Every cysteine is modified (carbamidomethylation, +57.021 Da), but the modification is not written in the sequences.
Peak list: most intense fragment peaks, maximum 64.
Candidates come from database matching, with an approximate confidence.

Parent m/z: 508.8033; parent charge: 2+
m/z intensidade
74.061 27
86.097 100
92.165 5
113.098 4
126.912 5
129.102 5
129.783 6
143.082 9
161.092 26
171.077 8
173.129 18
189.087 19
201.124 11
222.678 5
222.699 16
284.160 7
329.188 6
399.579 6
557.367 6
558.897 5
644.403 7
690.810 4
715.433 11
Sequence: TSLASPLLSK
Posterior probability: 90%
Chemical formula: C45H81N11O15; Calculated mass: 1015.5914 Da; Backbone bonds with an ion: 4 of 9; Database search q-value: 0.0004; Taxon: Sordaria macrospora; Order taken from the database: T1-S2, P6-K10
What each peak is: immonium L/I 86.097; a1 74.061; a2 161.092; b2 189.087; int SL-28 173.129; int SL 201.124; y7 715.433; b2-18 171.077; b3-18 284.160; y6 644.403; y5 557.367; y1-18 129.102

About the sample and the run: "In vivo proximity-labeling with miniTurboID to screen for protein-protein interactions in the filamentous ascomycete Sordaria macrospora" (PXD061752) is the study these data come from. Biological source: Sordaria macrospora. The sample: material: mycelium, biotin affinity-enriched proteins; medium: Biomalt maize medium. The proteins were cleaved with trypsin. What were the spectra measured on? Q Exactive HF. Processing: isotope clusters collapsed and converted to charge 1; other peaks left as measured.